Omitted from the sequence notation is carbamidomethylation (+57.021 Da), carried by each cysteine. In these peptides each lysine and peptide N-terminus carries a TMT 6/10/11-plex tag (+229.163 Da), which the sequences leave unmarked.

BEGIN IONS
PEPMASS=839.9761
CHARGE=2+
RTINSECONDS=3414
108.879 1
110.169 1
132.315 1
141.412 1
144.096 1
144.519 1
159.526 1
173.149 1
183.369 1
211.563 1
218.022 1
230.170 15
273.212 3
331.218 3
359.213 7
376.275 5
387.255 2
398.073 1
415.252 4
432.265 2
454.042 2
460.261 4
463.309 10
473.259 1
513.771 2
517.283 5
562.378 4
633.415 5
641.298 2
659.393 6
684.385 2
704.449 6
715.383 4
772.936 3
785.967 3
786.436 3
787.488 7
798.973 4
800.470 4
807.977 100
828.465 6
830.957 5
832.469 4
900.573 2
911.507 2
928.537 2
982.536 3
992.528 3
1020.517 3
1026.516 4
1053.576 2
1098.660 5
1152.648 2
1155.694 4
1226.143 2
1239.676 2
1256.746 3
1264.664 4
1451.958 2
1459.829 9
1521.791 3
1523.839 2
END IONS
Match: ETGPTLM[Oxidation]AAVSK [very high]
Elemental formula: C67[13C]8H129N15[15N]2O23S | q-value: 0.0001 | Protein: Fatty acid synthase (FASN, A0ABI7YDG3) | Species: Felis catus
Fragment annotation: 376.275 (y1+), 463.309 (y2+), 562.378 (y3+), 633.415 (y4+), 704.449 (y5+), 359.213 (b1+), 460.261 (b2+), 517.283 (b3+), 715.383 (b5+), 828.465 (b6+), 787.488 (y6-CH4SO+), 900.573 (y7-CH4SO+), 1155.694 (y10-CH4SO+), 1256.746 (y11-CH4SO+), 911.507 (b7-CH4SO+), 982.536 (b8-CH4SO+), 1053.576 (b9-CH4SO+), 1152.648 (b10-CH4SO+), 1239.676 (b11-CH4SO+), 331.218 (a1+), 432.265 (a2+), 800.470 (a6+), 807.977 (p-CH4SO++), 230.170 (tag ion)

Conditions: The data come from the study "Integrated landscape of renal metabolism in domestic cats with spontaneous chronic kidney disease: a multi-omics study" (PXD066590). The analysed material came from Felis catus. Conditions of this sample: material: kidney medulla. Proteins were digested with trypsin. MS instrument: Orbitrap Fusion Lumos.